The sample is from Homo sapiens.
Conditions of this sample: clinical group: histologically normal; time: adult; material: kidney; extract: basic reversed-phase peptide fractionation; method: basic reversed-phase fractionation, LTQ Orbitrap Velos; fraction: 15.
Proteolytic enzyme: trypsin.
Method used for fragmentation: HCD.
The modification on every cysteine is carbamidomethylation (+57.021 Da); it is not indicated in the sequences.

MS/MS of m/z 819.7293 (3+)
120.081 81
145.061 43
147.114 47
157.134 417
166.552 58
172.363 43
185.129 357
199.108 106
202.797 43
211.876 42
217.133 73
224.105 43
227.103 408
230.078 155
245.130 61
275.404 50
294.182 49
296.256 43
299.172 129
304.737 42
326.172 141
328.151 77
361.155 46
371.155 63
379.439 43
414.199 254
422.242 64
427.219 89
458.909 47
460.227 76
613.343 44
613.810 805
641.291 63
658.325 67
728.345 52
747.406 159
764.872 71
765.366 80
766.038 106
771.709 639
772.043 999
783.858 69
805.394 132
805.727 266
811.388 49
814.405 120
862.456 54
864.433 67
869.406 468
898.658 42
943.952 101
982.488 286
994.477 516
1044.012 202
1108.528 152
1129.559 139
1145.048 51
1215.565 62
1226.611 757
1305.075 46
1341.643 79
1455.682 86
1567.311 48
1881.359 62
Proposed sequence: [+43.0058]-TPEVTCVVVDVSHEDPEVQFK [99%]
Modifications: carbamylation on the N-terminus | Backbone bonds with an ion: 12 of 20 | Protein's organism: Homo sapiens | Observed mass: 2456.166 Da | Order not shown by the fragments: C6-V7, V9-V11, S12-D15, P16-V18
Peak assignments: {"772.043": "y20 3+ M+1", "771.709": "y20 3+", "994.477": "y17 2+", "1044.012": "y18 2+", "747.406": "y6", "1108.528": "y19 2+", "805.394": "y14-H2O 2+", "814.405": "y14 2+", "943.952": "y16 2+", "120.081": "F immonium", "764.872": "y13 2+", "422.242": "y3", "371.155": "b3", "1215.565": "y10", "294.182": "y2", "147.114": "y1", "224.105": "b2-H2O", "145.061": "b1"}